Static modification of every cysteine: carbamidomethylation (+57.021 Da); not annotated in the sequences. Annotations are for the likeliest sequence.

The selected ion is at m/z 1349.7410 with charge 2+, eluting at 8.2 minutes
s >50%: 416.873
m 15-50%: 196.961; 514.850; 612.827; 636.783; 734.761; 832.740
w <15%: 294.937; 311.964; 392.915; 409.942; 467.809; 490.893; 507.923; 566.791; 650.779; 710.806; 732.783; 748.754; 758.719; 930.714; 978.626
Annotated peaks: no assignments
Match: no reliable match
Measured neutral mass: 2697.467 Da

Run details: Taxon: Klebsiella pneumoniae. Sample details: extract: phosphopeptide enrichment. The peptides come from proteins digested with trypsin. Instrument of acquisition: TripleTOF 5600.